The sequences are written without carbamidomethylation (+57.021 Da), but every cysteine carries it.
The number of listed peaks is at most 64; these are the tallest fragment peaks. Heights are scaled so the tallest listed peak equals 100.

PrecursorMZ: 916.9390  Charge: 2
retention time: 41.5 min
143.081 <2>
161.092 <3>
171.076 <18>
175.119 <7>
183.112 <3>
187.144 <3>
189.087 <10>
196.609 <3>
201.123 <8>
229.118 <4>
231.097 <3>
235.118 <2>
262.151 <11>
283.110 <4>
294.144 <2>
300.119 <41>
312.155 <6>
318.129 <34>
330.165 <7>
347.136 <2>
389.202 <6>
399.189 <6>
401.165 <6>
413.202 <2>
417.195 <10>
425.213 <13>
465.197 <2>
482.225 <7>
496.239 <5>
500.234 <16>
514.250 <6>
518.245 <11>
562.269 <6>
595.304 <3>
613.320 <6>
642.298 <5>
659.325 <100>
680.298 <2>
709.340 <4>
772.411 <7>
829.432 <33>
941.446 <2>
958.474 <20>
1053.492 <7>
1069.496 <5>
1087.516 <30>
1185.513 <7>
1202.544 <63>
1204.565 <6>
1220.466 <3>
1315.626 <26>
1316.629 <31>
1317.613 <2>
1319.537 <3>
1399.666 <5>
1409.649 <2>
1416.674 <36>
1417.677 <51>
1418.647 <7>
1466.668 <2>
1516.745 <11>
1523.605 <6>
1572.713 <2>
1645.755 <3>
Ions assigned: 175.119 is y1 +R; 262.151 is y2 +S; 425.213 is y3 +Y; 562.269 is y4 +H; 659.325 is y5 +P; 772.411 is y6 +L; 829.432 is y7 +G; 958.474 is y8 +E; 1087.516 is y9 +E; 1202.544 is y10 +D; 1315.626 is y11 +I; 1416.674 is y12 +T; 189.087 is b2 +ST; 318.129 is b3 +E; 417.195 is b4 +V; 518.245 is b5 +T; 642.298 is y5-NH3; 941.446 is y8-NH3; 1069.496 is y9-H2O; 1185.513 is y10-NH3; 171.076 is b2-H2O; 300.119 is b3-H2O; 399.189 is b4-H2O; 500.234 is b5-H2O; 613.320 is b6-H2O; 161.092 is a2; 389.202 is a4; 183.112 is int(VT-H2O); 201.123 is int(VT); 229.118 is int(EV); 231.097 is int(TE); 235.118 is int(PH); 312.155 is int(TEV-H2O); 330.165 is int(TEV); 1316.629 is y11 iso1; 1417.677 is y12 iso1
Hits:
#1 STEVTIDEEGLPHYSR (99%)
Modified residues: none
Calculated monoisotopic mass: 1831.8588 Da
Taxon: Sordaria macrospora
Precursor neutral mass: 1831.863 Da
Residues whose order the peaks leave open: S1-T2

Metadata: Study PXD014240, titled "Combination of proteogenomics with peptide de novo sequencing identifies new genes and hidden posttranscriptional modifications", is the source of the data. Sample: Sordaria macrospora. The sample: strain: R19027 (wild type); genotype: wild type; genome: PRJNA391581; material: mycelium; time: 7 days; medium: BMM liquid medium; method: trypsin digestion, pH 8. The enzyme used for digestion was trypsin.